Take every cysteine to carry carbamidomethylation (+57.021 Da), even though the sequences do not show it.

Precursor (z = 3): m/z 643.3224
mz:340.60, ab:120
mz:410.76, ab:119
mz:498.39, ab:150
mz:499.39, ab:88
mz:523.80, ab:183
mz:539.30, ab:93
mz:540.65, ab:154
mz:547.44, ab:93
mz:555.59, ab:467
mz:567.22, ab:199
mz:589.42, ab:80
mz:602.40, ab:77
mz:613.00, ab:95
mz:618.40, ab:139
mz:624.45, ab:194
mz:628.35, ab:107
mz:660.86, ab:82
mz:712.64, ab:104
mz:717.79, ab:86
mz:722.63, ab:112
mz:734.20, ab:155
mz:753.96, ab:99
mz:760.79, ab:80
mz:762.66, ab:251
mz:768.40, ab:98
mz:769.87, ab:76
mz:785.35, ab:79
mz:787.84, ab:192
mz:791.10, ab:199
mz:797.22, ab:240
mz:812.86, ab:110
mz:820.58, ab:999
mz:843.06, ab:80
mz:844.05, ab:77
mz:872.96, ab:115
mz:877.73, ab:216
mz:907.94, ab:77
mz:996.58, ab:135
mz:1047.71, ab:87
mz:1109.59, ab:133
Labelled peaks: 762.66: y13^2, 907.94: y15^2, 547.44: b9^2, 785.35: b13^2, 820.58: b14^2, 877.73: b15^2
Putative IDs:
1) LQYPELFDSLSM[Oxidation]EALR (0.90)
Modifications: oxidation on M12
Monoisotopic mass: 1926.9397 Da
Intensity explained: 27%
Backbone bonds with an ion: 6 of 15
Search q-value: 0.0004
From protein: Retinaldehyde-binding protein 1 (Rlbp1, A6JC48)
Order not shown by the fragments: Q2-Y3, P4-S9, L10-E13

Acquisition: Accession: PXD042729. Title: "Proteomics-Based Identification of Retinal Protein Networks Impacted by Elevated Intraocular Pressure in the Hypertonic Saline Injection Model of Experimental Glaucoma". In terms of species, the sample is from Rattus norvegicus. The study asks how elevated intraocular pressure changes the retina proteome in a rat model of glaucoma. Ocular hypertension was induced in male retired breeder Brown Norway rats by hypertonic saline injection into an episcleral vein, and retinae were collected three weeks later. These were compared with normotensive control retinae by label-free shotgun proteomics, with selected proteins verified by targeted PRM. Sample details: strain: Brown Norway; material: retina; health: ocular hypertension; treatment: hypertonic saline episcleral vein injection; time: 3 weeks after ocular hypertension. Digestion enzyme: trypsin. MS/MS acquired on LTQ Orbitrap Velos. The fragment scans are low resolution (about ±0.5 m/z).